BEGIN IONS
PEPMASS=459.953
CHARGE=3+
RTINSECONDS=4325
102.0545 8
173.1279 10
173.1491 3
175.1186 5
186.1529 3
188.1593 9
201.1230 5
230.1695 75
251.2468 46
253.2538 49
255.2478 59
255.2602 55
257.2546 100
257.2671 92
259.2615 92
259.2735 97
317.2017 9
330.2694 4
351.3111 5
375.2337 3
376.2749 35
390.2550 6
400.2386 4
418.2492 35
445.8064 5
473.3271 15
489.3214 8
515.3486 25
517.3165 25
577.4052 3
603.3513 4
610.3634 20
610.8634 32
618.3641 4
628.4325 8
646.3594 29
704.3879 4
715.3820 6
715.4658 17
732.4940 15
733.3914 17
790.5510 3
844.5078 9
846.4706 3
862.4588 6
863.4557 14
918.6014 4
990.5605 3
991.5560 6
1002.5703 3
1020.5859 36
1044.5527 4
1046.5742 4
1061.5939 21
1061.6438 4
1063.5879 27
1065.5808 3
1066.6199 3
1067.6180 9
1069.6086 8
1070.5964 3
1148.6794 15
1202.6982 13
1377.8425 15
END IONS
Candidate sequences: {"[TMT6plex]-STVESLRK[TMT6plex]": "confident"}
Chemical formula: C54[13C]8H110N14[15N]2O18
Calculated mass: 1376.8393 Da
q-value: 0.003
Precursor neutral mass: 1376.837 Da
Ions assigned:
230.17  tag ion
418.25  b2
376.27  y1
646.36  b4
517.32  b3
515.35  y2-NH3
715.47  y4-NH3
733.39  b5
1377.84  precursor
732.49  y4
317.20  b1
844.51  y5-NH3
628.43  y3-NH3
489.32  a3
102.05  imm. E
715.38  b5-H2O
390.26  a2
618.36  a4
1061.64  y7
400.24  b2-H2O
846.47  b6
1002.57  b7

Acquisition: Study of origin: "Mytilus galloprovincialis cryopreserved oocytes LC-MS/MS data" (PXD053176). Material from Mytilus galloprovincialis was analysed. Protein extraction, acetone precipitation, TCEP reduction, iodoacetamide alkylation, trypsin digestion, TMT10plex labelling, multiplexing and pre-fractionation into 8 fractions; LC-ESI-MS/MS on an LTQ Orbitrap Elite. The sample: material: oocytes; multiplexed conditions: seawater control, DMSO 1.5 M, ethylene glycol 1.5 M, each cryoprotectant with flash freezing or monitored slow freezing; fraction: 5. Peptides were produced with trypsin as the protease. The measurements were made on LTQ Orbitrap Elite.